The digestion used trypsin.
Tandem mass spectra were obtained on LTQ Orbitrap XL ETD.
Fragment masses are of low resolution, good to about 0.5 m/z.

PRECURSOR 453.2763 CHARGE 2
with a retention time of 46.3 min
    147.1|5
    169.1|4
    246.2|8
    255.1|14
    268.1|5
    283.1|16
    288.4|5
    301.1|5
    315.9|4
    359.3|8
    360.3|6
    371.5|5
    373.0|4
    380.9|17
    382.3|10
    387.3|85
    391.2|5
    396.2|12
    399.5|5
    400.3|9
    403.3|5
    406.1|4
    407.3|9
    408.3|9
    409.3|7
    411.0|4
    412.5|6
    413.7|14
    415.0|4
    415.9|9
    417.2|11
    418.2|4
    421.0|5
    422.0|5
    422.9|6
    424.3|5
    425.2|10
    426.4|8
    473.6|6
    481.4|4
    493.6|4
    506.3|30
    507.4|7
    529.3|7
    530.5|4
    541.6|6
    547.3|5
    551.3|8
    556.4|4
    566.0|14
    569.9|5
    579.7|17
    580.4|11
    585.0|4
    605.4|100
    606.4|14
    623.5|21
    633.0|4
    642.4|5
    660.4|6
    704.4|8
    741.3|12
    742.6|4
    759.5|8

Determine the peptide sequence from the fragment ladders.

The precursor sits at m/z 453.2763 with charge 2+, so the neutral mass is 904.538 Da.

y series, read from the C-terminus, starting from water plus a proton (19.018):
y1 147.1: +128.1 = K/Q
y2 246.2: +99.1 = V
y3 359.3: +113.1 = L/I
y4 506.3: +147.0 = F
y5 605.4: +99.1 = V
y6 704.4: +99.0 = V
Mass difference, last y ion to MH+: 201.1 = tentatively N + S, order unknown

b ladder as read from the N-terminus, with a proton (1.007) as the base:
b? 301.1: +300.1 = tentatively H + Y, or N + W, order unknown
b? 400.3: +99.2 = V
b? 547.3: +147.0 = F
b? 660.4: +113.1 = L/I
b? 759.5: +99.1 = V
Remainder from the last b ion to MH+ minus water: 128.0 = K/Q

Sequence with mass gaps: [gap 201.1]VVFLV(K/Q). Any L could be I.

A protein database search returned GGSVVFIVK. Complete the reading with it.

201.1: GGS, 201.075 by calculation
Calculated mass 904.538 Da; observed 904.538 Da.

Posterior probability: 0.99
Identified fragments:
y1: 147.1
y2: 246.2
b4-H2O: 283.1
b4: 301.1
y3: 359.3
b5-H2O: 382.3
y7-H2O 2+: 387.3
y7 2+: 396.2
b5: 400.3
y4: 506.3
y4 isotope: 507.4
b6-H2O: 529.3
b6: 547.3
y5: 605.4
y5 isotope: 606.4
b7-H2O: 642.4
b7: 660.4
y6: 704.4
b8: 759.5